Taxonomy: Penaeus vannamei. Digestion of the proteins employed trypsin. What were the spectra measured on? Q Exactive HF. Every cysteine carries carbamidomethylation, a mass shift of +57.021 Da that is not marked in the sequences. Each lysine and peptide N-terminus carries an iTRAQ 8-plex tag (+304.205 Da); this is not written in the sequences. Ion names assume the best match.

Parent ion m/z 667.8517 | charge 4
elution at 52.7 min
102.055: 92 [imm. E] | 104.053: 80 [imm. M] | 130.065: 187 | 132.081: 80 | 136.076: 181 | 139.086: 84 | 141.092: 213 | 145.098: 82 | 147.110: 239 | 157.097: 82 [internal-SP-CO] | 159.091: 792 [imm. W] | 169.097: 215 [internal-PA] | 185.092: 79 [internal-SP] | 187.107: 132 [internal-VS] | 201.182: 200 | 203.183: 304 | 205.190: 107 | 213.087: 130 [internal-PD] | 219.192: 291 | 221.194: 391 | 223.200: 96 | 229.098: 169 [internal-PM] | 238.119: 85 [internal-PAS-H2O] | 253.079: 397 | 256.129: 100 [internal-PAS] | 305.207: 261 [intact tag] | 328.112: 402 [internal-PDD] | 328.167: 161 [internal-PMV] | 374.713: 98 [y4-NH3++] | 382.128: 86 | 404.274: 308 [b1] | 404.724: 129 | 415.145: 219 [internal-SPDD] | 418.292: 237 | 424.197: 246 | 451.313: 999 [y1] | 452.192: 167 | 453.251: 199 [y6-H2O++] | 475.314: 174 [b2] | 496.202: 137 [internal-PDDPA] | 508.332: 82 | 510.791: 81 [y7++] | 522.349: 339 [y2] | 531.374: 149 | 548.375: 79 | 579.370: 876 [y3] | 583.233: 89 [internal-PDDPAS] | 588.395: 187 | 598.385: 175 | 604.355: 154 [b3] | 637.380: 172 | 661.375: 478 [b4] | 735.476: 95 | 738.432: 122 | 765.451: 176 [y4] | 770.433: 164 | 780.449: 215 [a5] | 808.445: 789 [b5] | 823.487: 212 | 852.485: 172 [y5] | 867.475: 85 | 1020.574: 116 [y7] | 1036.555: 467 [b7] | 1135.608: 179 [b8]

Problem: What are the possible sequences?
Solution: VAEGFPMVVSPDDPASWGAK (high, 99%)

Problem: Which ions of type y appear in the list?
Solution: y1, y2, y3, y4, y5 and y7.

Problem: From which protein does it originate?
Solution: Adenosine deaminase (C7M84_016424, A0A3R7LX68), residues 243 to 262.

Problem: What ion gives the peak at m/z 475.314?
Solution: You are looking at b2 at m/z 475.314, which corresponds to the first 2 residues (VA), charge 1+.

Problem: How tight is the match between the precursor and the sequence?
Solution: Calculated m/z 667.8530 implies an error of -1.9 ppm.